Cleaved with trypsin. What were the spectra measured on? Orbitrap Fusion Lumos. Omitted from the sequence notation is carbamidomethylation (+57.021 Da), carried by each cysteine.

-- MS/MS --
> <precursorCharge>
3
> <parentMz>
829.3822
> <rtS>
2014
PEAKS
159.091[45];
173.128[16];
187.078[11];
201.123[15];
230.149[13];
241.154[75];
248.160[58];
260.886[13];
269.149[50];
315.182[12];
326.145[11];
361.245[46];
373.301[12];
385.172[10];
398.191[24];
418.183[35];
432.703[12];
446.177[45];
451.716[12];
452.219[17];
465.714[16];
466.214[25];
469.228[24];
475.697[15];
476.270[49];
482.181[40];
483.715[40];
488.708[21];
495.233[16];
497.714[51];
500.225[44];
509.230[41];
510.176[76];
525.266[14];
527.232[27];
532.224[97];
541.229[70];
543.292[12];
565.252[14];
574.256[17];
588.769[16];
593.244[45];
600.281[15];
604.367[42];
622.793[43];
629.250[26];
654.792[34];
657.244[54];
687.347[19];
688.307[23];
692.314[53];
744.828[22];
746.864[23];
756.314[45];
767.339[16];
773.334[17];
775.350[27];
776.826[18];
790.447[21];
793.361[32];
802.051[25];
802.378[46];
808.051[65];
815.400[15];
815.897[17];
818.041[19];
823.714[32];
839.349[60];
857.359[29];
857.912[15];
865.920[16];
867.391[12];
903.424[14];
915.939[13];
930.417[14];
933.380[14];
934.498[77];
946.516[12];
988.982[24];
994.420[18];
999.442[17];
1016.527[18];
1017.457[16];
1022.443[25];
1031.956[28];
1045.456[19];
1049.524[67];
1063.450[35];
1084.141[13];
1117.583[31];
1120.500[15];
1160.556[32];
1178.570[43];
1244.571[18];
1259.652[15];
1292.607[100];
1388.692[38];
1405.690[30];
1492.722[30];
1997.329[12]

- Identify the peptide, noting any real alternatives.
  [-17.0265]-QM[+15.9949]GGHFVTHSLNEDGSWKDLTK
Confidence: confident, 99%

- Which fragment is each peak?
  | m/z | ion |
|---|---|
| 1292.61 | y11 |
| 532.22 | b10-H2O^2 |
| 934.50 | y8 |
| 510.18 | b5 |
| 541.23 | b10^2 |
| 1049.52 | y9 |
| 808.05 | prec-CH4SO^3 |
| 839.35 | b8-H2O |
| 248.16 | y2 |
| 657.24 | b6 |
| 692.31 | b7-CH4SO |
| 497.71 | b9^2 |
| 476.27 | y4 |
| 361.25 | y3 |
| 593.24 | b6-CH4SO |
| 159.09 | Imm-W |
| 446.18 | b5-CH4SO |
| 756.31 | b7 |
| 1178.57 | y10 |
| 604.37 | y5 |
| 482.18 | a5 |
| 1063.45 | b19^2 |
| 654.79 | b12^2 |
| 823.71 | prec-NH3^3 |
| 793.36 | b8-CH4SO |
| 1160.56 | y10-H2O |
| 1405.69 | y12 |
| 1492.72 | y13 |
| 857.36 | b8 |
| 629.25 | a6 |
| 988.98 | y17^2 |
| 746.86 | y13^2 |
| 488.71 | b9-H2O^2 |
| 790.45 | y6 |
| 776.83 | b14^2 |
| 994.42 | b9 |
| 1244.57 | b12-CH4SO |
| 815.90 | y14^2 isotope |
| 1017.46 | b10-CH4SO |
| 173.13 | int. VT-CO |
| 588.77 | b11-H2O^2 |
| 865.92 | y15^2 |
| 815.40 | y14^2 |
| 201.12 | int. VT |
| 933.38 | b17-NH3^2 |
| 930.42 | b9-CH4SO |
| 525.27 | y9^2 |
| 230.15 | y2-H2O |
| 543.29 | int. WKDL |
| 315.18 | int. WK |
| 326.15 | int. THS |

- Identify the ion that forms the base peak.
  The ion y11 accounts for m/z 1292.607: the last 11 residues (NEDGSWKDLTK), charge 1+.

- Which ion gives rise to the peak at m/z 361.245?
  The m/z 361.245 peak is y3, meaning the last 3 residues (LTK), charge 1+.